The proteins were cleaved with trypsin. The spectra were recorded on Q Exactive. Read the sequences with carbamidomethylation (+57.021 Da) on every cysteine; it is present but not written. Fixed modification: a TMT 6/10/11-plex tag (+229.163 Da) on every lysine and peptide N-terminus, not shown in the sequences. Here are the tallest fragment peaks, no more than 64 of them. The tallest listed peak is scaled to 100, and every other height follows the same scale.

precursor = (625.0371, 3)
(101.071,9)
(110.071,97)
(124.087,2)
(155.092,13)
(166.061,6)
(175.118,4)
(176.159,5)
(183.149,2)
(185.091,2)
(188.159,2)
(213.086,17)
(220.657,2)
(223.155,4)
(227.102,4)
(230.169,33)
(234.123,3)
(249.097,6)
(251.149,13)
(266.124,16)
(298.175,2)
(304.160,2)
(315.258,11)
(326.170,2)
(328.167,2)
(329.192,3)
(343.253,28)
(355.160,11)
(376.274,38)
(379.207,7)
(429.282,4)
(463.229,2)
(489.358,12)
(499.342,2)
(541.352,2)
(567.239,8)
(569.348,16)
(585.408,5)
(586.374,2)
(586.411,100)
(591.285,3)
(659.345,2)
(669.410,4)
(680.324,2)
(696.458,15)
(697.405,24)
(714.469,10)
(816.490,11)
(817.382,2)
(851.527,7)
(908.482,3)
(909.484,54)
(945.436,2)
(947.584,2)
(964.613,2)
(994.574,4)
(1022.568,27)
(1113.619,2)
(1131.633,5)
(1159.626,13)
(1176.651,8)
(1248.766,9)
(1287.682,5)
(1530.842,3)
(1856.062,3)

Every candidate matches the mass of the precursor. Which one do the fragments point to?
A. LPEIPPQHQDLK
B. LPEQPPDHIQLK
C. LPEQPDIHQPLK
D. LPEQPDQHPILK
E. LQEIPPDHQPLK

Which one? C, LPEQPDIHQPLK. Matching b and y ions: 5 for A, 6 for B, 14 for C, 8 for D and 10 for E.

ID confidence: confident
Assigned peaks:
101.071: immonium Q
110.071: immonium H
185.091: internal PD-CO
213.086: internal PD
223.155: internal IH-CO
227.102: internal PE
230.169: tag ion
251.149: internal IH
266.124: internal HQ
315.258: a1
326.170: internal PDI
343.253: b1
355.160: internal PEQ
376.274: y1
379.207: internal IHQ
463.229: internal PDIH
489.358: y2
541.352: a3
567.239: internal PEQPD
569.348: b3
586.411: y3
591.285: internal PDIHQ
669.410: a4
680.324: internal PEQPDI
696.458: y4-H2O
697.405: b4
714.469: y4
851.527: y5
909.484: b6
947.584: y6-NH3
964.613: y6
994.574: a7
1022.568: b7
1131.633: a8
1159.626: b8
1287.682: b9
1530.842: y11